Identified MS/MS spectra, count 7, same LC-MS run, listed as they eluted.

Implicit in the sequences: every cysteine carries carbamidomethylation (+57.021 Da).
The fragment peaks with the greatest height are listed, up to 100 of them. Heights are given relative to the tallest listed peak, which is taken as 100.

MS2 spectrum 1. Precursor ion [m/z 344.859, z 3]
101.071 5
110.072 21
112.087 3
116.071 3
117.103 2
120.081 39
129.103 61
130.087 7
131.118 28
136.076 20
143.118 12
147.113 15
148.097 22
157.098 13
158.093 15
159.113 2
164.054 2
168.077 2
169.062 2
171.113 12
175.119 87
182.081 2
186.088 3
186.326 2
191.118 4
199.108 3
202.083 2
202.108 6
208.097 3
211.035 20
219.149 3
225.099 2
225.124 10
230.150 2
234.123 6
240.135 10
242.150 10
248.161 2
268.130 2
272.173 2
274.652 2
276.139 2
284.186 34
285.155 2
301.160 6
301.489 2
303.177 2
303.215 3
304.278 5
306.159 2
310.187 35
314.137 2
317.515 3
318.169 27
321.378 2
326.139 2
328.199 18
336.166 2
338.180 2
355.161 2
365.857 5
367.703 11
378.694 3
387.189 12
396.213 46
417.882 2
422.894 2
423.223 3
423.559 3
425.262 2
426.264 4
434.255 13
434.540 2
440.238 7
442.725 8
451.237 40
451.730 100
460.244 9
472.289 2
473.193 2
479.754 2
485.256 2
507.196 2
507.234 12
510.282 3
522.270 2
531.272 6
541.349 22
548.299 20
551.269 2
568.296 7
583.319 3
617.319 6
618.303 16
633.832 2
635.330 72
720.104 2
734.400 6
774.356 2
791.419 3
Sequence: LQGVSNMRK
Estimated confidence: 99%
Next best: none found
Fragment matches: 101.071 -> immonium Q | 112.087 -> immonium R-NH3 | 129.103 -> y1-H2O | 130.087 -> y1-NH3 | 147.113 -> y1 | 225.124 -> b2-NH3 | 242.150 -> b2 | 274.652 -> y4^2 | 285.155 -> internal QGV | 303.215 -> y2 | 318.169 -> y5^2 | 367.703 -> y6^2 | 396.213 -> y7^2 | 434.255 -> y3 | 451.237 -> y8-H2O^2 | 451.730 -> y8-NH3^2 | 460.244 -> y8^2 | 531.272 -> y4-NH3 | 548.299 -> y4 | 617.319 -> y5-H2O | 618.303 -> y5-NH3 | 635.330 -> y5 | 734.400 -> y6 | 791.419 -> y7

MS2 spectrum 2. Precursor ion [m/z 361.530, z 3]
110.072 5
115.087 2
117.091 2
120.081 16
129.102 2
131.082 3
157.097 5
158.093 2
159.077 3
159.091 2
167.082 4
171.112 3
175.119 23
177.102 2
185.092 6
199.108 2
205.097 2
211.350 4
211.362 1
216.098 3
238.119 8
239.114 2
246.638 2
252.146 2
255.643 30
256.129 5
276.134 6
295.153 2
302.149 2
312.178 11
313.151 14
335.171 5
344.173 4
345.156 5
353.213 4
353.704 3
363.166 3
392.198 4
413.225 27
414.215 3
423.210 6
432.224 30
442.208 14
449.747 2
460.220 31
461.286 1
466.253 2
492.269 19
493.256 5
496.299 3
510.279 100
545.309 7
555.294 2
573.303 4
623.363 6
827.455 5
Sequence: PSAGFLPTHR
Estimated confidence: 99%
Next best: none found
Fragment matches: 110.072 -> immonium H | 120.081 -> immonium F | 131.082 -> internal SA-CO | 157.097 -> a2 | 158.093 -> y1-NH3 | 159.077 -> internal SA | 167.082 -> b2-H2O | 171.112 -> internal PT-CO | 175.119 -> y1 | 177.102 -> internal GF-CO | 185.092 -> b2 | 199.108 -> internal PT | 205.097 -> internal GF | 216.098 -> internal SAG | 238.119 -> b3-H2O | 239.114 -> internal TH | 246.638 -> y4-H2O^2 | 255.643 -> y4^2 | 256.129 -> b3 | 276.134 -> internal AGF | 295.153 -> y2-NH3 | 312.178 -> y2 | 313.151 -> b4 | 363.166 -> internal SAGF | 413.225 -> y3 | 432.224 -> a5 | 442.208 -> b5-H2O | 449.747 -> y8^2 | 460.220 -> b5 | 492.269 -> y4-H2O | 510.279 -> y4 | 545.309 -> a6 | 555.294 -> b6-H2O | 573.303 -> b6 | 623.363 -> y5 | 827.455 -> y7

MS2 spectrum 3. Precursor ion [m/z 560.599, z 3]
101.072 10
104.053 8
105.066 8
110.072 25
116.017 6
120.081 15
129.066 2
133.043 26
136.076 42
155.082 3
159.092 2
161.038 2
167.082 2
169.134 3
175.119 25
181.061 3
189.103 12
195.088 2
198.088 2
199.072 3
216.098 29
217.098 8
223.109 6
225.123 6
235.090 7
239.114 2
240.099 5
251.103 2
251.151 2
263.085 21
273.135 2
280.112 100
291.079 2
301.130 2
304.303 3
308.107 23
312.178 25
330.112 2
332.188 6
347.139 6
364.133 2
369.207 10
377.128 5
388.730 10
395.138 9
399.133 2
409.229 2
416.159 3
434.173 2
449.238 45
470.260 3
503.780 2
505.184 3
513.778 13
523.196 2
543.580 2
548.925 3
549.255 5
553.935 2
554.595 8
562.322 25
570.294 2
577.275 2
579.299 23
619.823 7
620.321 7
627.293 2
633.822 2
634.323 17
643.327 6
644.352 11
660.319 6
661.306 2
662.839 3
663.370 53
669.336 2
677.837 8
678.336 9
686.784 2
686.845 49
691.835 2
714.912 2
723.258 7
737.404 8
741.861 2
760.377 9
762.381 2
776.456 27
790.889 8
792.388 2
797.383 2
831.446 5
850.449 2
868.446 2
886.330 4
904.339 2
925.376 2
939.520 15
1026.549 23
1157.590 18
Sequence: CFSQMSYLTIHHR
Estimated confidence: 99%
Next best: none found
Fragment matches: 101.072 -> immonium Q | 104.053 -> immonium M | 110.072 -> immonium H | 120.081 -> immonium F | 133.043 -> a1 | 136.076 -> immonium Y | 175.119 -> y1 | 198.088 -> internal SQ-H2O | 216.098 -> internal SQ | 223.109 -> internal SY-CO | 225.123 -> y3^2 | 251.103 -> internal SY | 251.151 -> internal IH | 280.112 -> a2 | 308.107 -> b2 | 312.178 -> y2 | 332.188 -> y5^2 | 347.139 -> internal SQM | 377.128 -> b3-H2O | 388.730 -> y6^2 | 395.138 -> b3 | 434.173 -> internal SQMS | 449.238 -> y3 | 470.260 -> y7^2 | 505.184 -> b4-H2O | 513.778 -> y8^2 | 523.196 -> b4 | 554.595 -> precursor-H2O^3 | 562.322 -> y4 | 570.294 -> y9-H2O^2 | 579.299 -> y9^2 | 634.323 -> y10-H2O^2 | 643.327 -> y10^2 | 663.370 -> y5 | 677.837 -> y11-H2O^2 | 678.336 -> y11-NH3^2 | 686.845 -> y11^2 | 723.258 -> b6-H2O | 760.377 -> y12^2 | 776.456 -> y6 | 886.330 -> b7-H2O | 904.339 -> b7 | 939.520 -> y7 | 1026.549 -> y8 | 1157.590 -> y9

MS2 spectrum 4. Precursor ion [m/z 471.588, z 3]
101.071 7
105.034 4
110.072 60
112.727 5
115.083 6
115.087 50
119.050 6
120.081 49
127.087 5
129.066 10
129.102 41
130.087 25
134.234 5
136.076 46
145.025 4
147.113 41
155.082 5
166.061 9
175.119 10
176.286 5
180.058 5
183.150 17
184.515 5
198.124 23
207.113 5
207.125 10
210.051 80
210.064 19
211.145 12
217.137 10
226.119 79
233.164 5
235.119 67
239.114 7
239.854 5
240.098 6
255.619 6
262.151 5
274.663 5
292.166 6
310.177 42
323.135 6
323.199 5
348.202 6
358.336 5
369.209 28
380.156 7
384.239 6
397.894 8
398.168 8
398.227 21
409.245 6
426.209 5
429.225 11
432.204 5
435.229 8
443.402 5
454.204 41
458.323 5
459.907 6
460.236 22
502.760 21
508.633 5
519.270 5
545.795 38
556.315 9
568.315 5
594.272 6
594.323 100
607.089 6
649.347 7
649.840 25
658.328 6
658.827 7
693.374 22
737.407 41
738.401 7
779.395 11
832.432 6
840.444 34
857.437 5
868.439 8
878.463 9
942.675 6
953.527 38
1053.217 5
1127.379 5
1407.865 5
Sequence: PQPHIFHFVYK
Estimated confidence: 99%
Next best: none found
Fragment matches: 101.071 -> immonium Q | 110.072 -> immonium H | 120.081 -> immonium F | 129.102 -> y1-H2O | 130.087 -> y1-NH3 | 136.076 -> immonium Y | 147.113 -> y1 | 198.124 -> a2 | 207.125 -> internal PH-CO | 226.119 -> b2 | 235.119 -> internal PH | 292.166 -> y2-H2O | 310.177 -> y2 | 348.202 -> internal PHI | 409.245 -> y3 | 429.225 -> b7^2 | 432.204 -> internal FHF | 460.236 -> b4 | 502.760 -> b8^2 | 545.795 -> y8^2 | 556.315 -> y4 | 594.323 -> y9^2 | 649.840 -> y10-NH3^2 | 693.374 -> y5 | 779.395 -> internal PHIFHF | 840.444 -> y6 | 857.437 -> b7 | 953.527 -> y7

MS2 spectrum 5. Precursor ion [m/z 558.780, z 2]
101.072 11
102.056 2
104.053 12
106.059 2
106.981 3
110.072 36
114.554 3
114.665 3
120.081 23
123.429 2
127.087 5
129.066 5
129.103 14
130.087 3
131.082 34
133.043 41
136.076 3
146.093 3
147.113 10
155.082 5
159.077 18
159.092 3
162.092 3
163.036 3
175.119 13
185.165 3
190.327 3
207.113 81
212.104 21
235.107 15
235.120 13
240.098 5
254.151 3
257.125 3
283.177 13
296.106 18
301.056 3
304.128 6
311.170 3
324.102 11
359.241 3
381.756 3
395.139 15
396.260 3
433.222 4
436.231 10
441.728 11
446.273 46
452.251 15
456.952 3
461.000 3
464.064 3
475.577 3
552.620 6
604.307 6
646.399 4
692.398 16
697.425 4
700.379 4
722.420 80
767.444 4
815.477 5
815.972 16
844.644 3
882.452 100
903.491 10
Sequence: SFCYISALR
Estimated confidence: 95%
Next best: none found
Fragment matches: 120.081 -> immonium F | 131.082 -> internal SA-CO | 133.043 -> immonium C(cam) | 136.076 -> immonium Y | 159.077 -> internal SA | 175.119 -> y1 | 207.113 -> a2 | 235.107 -> b2 | 296.106 -> internal CY-CO | 324.102 -> internal CY | 359.241 -> y3 | 395.139 -> b3 | 441.728 -> y7^2 | 446.273 -> y4 | 722.420 -> y6 | 882.452 -> y7

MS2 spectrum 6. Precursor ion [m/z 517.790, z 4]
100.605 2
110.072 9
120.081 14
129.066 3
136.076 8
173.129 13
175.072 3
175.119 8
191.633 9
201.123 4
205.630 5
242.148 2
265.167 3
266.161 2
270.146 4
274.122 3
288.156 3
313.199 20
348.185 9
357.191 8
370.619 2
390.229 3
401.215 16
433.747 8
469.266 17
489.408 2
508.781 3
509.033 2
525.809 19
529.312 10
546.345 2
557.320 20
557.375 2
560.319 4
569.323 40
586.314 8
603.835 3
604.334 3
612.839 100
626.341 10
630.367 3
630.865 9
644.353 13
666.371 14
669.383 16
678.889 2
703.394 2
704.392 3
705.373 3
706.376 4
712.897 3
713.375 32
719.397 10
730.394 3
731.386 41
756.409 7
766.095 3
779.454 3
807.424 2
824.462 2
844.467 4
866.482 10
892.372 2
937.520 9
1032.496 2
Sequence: [Carbamyl]-RLPFSSLSSLASLHKPER
Estimated confidence: 99%
Next best: none found
Fragment matches: 110.072 -> immonium H | 120.081 -> immonium F | 173.129 -> internal SL-CO | 175.072 -> internal SS | 175.119 -> y1 | 201.123 -> internal SL | 205.630 -> b3^2 | 266.161 -> internal HK | 270.146 -> internal SSL-H2O | 288.156 -> internal SSL | 313.199 -> b2 | 357.191 -> b6-H2O^2 | 390.229 -> y6^2 | 401.215 -> y3 | 433.747 -> y7^2 | 469.266 -> y8^2 | 525.809 -> y9^2 | 529.312 -> y4 | 557.320 -> b4 | 560.319 -> y10-H2O^2 | 569.323 -> y10^2 | 603.835 -> y11-H2O^2 | 604.334 -> y11-H2O^2 isotope | 612.839 -> y11^2 | 626.341 -> b5-H2O | 644.353 -> b5 | 666.371 -> y5 | 669.383 -> y12^2 | 703.394 -> a6 | 704.392 -> y13-NH3^2 | 712.897 -> y13^2 | 713.375 -> b6-H2O | 731.386 -> b6 | 756.409 -> y14^2 | 779.454 -> y6 | 844.467 -> b7 | 866.482 -> y7 | 937.520 -> y8

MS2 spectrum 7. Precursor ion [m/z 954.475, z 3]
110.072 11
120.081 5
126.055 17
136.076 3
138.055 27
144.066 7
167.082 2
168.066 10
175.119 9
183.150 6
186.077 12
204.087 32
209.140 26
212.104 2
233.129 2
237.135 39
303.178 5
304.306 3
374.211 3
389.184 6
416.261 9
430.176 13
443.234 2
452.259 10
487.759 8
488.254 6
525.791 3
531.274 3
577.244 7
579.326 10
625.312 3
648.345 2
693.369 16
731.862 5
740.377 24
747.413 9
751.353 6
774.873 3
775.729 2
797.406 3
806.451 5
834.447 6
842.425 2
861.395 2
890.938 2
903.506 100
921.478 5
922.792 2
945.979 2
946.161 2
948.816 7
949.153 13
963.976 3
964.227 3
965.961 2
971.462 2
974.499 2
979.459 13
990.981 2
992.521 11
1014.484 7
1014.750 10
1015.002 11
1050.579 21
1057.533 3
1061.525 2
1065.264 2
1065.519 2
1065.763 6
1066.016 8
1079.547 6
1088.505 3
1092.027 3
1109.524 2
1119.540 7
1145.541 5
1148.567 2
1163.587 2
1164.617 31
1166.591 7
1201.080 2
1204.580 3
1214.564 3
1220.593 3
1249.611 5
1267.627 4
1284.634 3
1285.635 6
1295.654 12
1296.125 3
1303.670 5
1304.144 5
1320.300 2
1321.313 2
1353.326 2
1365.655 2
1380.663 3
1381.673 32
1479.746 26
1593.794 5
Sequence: HVPLGGSVSSASSTNPSMNFPINYLQR picked at isotope +1
Estimated confidence: 90%
Next best: none found
Fragment matches: 110.072 -> immonium H | 120.081 -> immonium F | 136.076 -> immonium Y | 175.119 -> y1 | 209.140 -> a2 | 212.104 -> internal NP | 237.135 -> b2 | 303.178 -> y2 | 374.211 -> b8^2 | 416.261 -> y3 | 430.176 -> internal NPSM | 452.259 -> y7^2 | 487.759 -> b11-H2O^2 | 488.254 -> internal PINY | 525.791 -> y8^2 | 531.274 -> b12-H2O^2 | 577.244 -> internal PSMNF | 579.326 -> y4 | 625.312 -> b14-H2O^2 | 648.345 -> b7 | 693.369 -> y5 | 731.862 -> y12-NH3^2 | 740.377 -> y12^2 | 747.413 -> b8 | 774.873 -> b17-NH3^2 | 797.406 -> y13^2 | 806.451 -> y6 | 834.447 -> b9 | 903.506 -> y7 | 921.478 -> b10 | 974.499 -> b11-H2O | 979.459 -> b20^2 | 992.521 -> b11 | 1050.579 -> y8 | 1079.547 -> b12 | 1148.567 -> b13-H2O | 1164.617 -> y9 | 1166.591 -> b13 | 1214.564 -> b24-NH3^2 | 1249.611 -> b14-H2O | 1267.627 -> b14 | 1295.654 -> y10 | 1304.144 -> y25-NH3^2 | 1365.655 -> y11-NH3 | 1381.673 -> b15 | 1479.746 -> y12 | 1593.794 -> y13

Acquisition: Source organism: Homo sapiens. Protease used: trypsin. The data were collected using HCD fragmentation.